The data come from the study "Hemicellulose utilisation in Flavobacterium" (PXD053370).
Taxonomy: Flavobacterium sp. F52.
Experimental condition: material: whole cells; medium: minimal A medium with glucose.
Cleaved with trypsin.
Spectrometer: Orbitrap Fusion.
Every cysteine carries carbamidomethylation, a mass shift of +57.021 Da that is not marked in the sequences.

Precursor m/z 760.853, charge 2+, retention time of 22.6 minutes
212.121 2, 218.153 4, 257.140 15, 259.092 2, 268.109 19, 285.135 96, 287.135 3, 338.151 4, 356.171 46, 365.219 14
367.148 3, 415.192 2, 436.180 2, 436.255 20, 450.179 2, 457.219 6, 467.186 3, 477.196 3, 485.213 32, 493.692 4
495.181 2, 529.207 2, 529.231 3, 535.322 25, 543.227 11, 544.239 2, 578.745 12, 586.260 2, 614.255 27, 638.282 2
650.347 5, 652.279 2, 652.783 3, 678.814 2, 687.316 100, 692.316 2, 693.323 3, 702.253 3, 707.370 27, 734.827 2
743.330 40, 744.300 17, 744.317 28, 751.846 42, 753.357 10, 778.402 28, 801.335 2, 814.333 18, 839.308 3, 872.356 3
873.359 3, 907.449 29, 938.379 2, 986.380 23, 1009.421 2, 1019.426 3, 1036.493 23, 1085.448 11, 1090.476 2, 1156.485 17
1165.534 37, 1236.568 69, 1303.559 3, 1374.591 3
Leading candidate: FHAEEEAGDVAFAK [99%]
Chemical formula: C68H97N17O23 | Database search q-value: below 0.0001 | Residues the ladder does not order: none
Marked peaks: 218.153 (y_2), 257.140 (a_2), 259.092 (int. EE), 285.135 (b_2), 356.171 (b_3), 365.219 (y_3), 436.180 (b_8 2+), 436.255 (y_4), 457.219 (a_4), 467.186 (int. HAEE), 485.213 (b_4), 493.692 (b_9 2+), 535.322 (y_5), 543.227 (b_10 2+), 578.745 (b_11 2+), 586.260 (a_5), 614.255 (b_5), 650.347 (y_6), 652.279 (b_12 2+), 652.783 (b_12 2+ 13C), 687.316 (y_13 2+), 707.370 (y_7), 751.846 (p-H2O 2+), 778.402 (y_8), 814.333 (b_7), 907.449 (y_9), 986.380 (b_9), 1036.493 (y_10), 1085.448 (b_10), 1156.485 (b_11), 1165.534 (y_11), 1236.568 (y_12), 1303.559 (b_12), 1374.591 (b_13)